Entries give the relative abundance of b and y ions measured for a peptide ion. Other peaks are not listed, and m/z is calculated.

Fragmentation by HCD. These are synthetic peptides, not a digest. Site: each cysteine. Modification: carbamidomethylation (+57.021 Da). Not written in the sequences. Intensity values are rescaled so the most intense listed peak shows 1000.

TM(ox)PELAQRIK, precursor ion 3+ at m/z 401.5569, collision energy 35
- 728.478 / 1000 <y6>
- 477.790 / 969 <y8++>
- 615.394 / 658 <y5>
- 857.520 / 607 <y7>
- 147.113 / 448 <y1>
- 544.357 / 359 <y4>
- 249.090 / 309 <b2>
- 416.298 / 120 <y3>
- 429.264 / 86 <y7++>
- 364.742 / 83 <y6++>

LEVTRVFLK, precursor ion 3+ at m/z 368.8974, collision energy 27
- 496.300 / 1000 <y8++>
- 431.779 / 942 <y7++>
- 147.113 / 247 <y1>
- 243.134 / 157 <b2>
- 382.245 / 155 <y6++>
- 845.488 / 120 <b7>
- 260.197 / 67 <y2>
- 763.482 / 66 <y6>
- 407.265 / 26 <y3>
- 506.334 / 13 <y4>
- 662.435 / 11 <y5>

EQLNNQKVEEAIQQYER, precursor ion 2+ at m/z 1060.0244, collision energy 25
- 1165.548 / 1000 <y9>
- 1264.617 / 870 <y10>
- 907.463 / 645 <y7>
- 1392.712 / 606 <y11>
- 723.342 / 603 <y5>
- 931.474 / 559 <y15++>
- 954.500 / 547 <b8>
- 874.932 / 540 <y14++>
- 1036.506 / 435 <y8>
- 595.283 / 385 <y4>
- 995.503 / 349 <y16++>
- 175.119 / 325 <y1>
- 467.225 / 279 <y3>
- 727.337 / 259 <b6>
- 1083.543 / 168 <b9>
- 836.426 / 165 <y6>
- 817.910 / 158 <y13++>
- 1396.707 / 121 <b12>
- 258.108 / 113 <b2>
- 908.447 / 110 <b15++>
- 304.162 / 110 <y2>
- 485.235 / 78 <b4>

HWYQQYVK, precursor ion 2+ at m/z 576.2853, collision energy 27
- 828.425 / 1000 <y6>
- 1014.504 / 828 <y7>
- 324.146 / 760 <b2>
- 743.326 / 389 <b5>
- 906.389 / 360 <b6>
- 147.113 / 294 <y1>
- 1005.458 / 206 <b7>
- 246.181 / 182 <y2>
- 372.167 / 149 <b5++>
- 665.362 / 116 <y5>
- 615.267 / 105 <b4>
- 409.245 / 104 <y3>
- 487.209 / 83 <b3>
- 453.698 / 78 <b6++>
- 537.303 / 76 <y4>
- 507.756 / 74 <y7++>
- 308.137 / 53 <b4++>
- 503.233 / 12 <b7++>

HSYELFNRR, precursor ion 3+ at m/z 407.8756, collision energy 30
- 542.780 / 1000 <y8++>
- 499.264 / 271 <y7++>
- 353.211 / 140 <y5++>
- 225.098 / 81 <b2>
- 175.119 / 75 <y1>
- 517.204 / 52 <b4>
- 524.254 / 45 <b8++>
- 630.288 / 25 <b5>
- 417.733 / 23 <y6++>
- 388.162 / 16 <b3>
- 445.263 / 14 <y3>
- 296.669 / 13 <y4++>
- 223.135 / 12 <y3++>
- 592.331 / 10 <y4>

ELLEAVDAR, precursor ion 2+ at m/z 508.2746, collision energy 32
- 531.289 / 1000 <y5>
- 660.331 / 990 <y6>
- 246.156 / 924 <y2>
- 773.415 / 777 <y7>
- 243.134 / 736 <b2>
- 460.251 / 270 <y4>
- 361.183 / 253 <y3>
- 175.119 / 92 <y1>
- 356.218 / 57 <b3>
- 387.211 / 32 <y7++>
- 886.499 / 25 <y8>
- 230.629 / 20 <y4++>
- 485.261 / 16 <b4>
- 556.298 / 6 <b5>

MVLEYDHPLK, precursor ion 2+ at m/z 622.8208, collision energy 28
- 1014.525 / 1000 <y8>
- 231.116 / 473 <b2>
- 901.441 / 361 <y7>
- 772.399 / 271 <y6>
- 507.766 / 229 <y8++>
- 147.113 / 159 <y1>
- 357.250 / 144 <y3>
- 494.309 / 103 <y4>
- 609.336 / 98 <y5>
- 557.301 / 87 <y9++>
- 1113.594 / 73 <y9>
- 344.200 / 67 <b3>

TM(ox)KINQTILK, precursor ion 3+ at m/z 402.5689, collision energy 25
- 552.826 / 1000 <y9++>
- 147.113 / 732 <y1>
- 479.308 / 631 <y8++>
- 474.329 / 584 <y4>
- 260.197 / 392 <y2>
- 373.281 / 348 <y3>
- 602.387 / 195 <y5>
- 604.312 / 153 <b5>
- 716.430 / 150 <y6>
- 187.144 / 139 <y3++>
- 249.090 / 131 <b2>
- 377.185 / 126 <b3>

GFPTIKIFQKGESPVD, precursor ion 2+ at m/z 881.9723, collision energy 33
- 330.166 / 1000 <y3>
- 779.927 / 663 <y14++>
- 1006.484 / 471 <y9>
- 1247.663 / 455 <y11>
- 1119.568 / 329 <y10>
- 731.357 / 326 <y7>
- 417.198 / 257 <y4>
- 757.461 / 222 <b7>
- 302.150 / 188 <b3>
- 815.454 / 188 <b15++>
- 516.282 / 159 <b5>
- 403.198 / 138 <b4>
- 233.113 / 131 <y2>
- 1360.747 / 117 <y12>
- 205.097 / 111 <b2>

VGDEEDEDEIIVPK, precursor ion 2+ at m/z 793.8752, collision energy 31
- 244.166 / 1000 <y2>
- 343.234 / 281 <y3>
- 1057.541 / 183 <y9>
- 272.124 / 153 <b3>
- 147.113 / 147 <y1>
- 1186.584 / 118 <y10>
- 1131.432 / 109 <b10>
- 813.472 / 100 <y7>
- 1487.675 / 90 <y13>
- 942.514 / 76 <y8>
- 157.097 / 73 <b2>
- 1244.516 / 71 <b11>
- 456.318 / 70 <y4>
- 401.167 / 67 <b4>
- 1018.348 / 66 <b9>
- 569.402 / 52 <y5>
- 698.445 / 36 <y6>
- 530.209 / 35 <b5>
- 1315.626 / 34 <y11>
- 889.306 / 28 <b8>
- 1430.653 / 28 <y12>

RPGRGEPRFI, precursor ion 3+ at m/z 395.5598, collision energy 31
- 532.324 / 1000 <y4>
- 514.785 / 981 <y9++>
- 327.178 / 697 <b6++>
- 234.146 / 168 <b4++>
- 254.161 / 159 <b2>
- 718.388 / 140 <y6>
- 132.102 / 135 <y1>
- 279.170 / 94 <y2>
- 375.704 / 92 <b7++>
- 311.183 / 83 <b3>
- 466.259 / 75 <y8++>
- 262.656 / 58 <b5++>
- 266.666 / 57 <y4++>
- 453.754 / 31 <b8++>
- 661.367 / 23 <y5>
- 527.289 / 21 <b9++>

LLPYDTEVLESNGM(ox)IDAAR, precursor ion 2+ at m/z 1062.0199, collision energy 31
- 1192.563 / 1000 <y11>
- 1079.479 / 748 <y10>
- 950.436 / 640 <y9>
- 317.193 / 567 <y3>
- 1291.631 / 402 <y12>
- 863.404 / 228 <y8>
- 432.220 / 227 <y4>
- 175.119 / 217 <y1>
- 749.361 / 183 <y7>
- 1420.674 / 179 <y13>
- 1636.748 / 174 <y15>
- 1521.721 / 166 <y14>
- 227.175 / 163 <b2>
- 948.936 / 147 <y17++>
- 545.304 / 125 <y5>
- 931.477 / 106 <b8>
- 246.156 / 105 <y2>
- 1896.864 / 79 <y17>
- 1799.812 / 75 <y16>
- 324.228 / 49 <b3>
- 692.340 / 46 <y6>
- 1005.478 / 41 <y18++>

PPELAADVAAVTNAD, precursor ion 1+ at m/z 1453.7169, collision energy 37
- 694.341 / 1000 <b7>
- 324.155 / 595 <b3>
- 437.239 / 459 <b4>
- 508.277 / 436 <b5>
- 579.314 / 362 <b6>
- 195.113 / 156 <b2>
- 793.409 / 126 <b8>
- 864.446 / 125 <b9>